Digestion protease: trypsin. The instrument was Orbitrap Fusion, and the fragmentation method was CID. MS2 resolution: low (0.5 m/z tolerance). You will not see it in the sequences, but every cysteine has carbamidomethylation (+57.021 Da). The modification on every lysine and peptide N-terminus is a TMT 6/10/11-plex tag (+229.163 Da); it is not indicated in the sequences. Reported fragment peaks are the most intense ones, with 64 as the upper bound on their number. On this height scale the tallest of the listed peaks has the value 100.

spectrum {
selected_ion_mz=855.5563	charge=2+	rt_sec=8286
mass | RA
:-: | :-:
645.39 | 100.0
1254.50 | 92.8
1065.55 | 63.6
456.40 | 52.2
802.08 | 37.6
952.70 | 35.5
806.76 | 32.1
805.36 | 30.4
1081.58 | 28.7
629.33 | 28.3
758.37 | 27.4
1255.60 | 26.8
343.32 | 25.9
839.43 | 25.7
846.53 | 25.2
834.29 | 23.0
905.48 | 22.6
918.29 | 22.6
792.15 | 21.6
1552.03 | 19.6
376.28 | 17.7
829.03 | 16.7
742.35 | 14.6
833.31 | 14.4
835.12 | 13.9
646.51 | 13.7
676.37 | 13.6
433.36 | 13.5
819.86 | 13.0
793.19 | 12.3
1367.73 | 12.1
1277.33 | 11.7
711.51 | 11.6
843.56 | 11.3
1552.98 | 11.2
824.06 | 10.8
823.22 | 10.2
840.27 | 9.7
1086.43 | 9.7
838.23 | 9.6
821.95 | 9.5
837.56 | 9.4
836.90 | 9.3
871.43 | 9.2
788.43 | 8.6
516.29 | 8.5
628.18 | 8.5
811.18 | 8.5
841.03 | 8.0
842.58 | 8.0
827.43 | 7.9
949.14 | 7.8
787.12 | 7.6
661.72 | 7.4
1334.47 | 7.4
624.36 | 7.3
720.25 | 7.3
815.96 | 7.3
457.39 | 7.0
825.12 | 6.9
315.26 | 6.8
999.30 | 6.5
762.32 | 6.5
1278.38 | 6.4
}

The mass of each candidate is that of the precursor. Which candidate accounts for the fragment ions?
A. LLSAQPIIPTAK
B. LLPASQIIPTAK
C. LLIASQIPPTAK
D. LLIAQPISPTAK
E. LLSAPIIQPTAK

(B)

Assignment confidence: good, 90%
Peak labels:
315.26	a1
343.32	b1
376.28	y1
456.40	b2
457.39	b2 isotope
624.36	b4
628.18	y10^2 or y4-NH3
645.39	y4
646.51	y4 isotope
711.51	b5
758.37	y5
839.43	b6
840.27	b6 isotope
846.53	precursor-H2O^2
871.43	y6
952.70	b7
1065.55	b8
1086.43	y8
1254.50	y10
1255.60	y10 isotope
1367.73	y11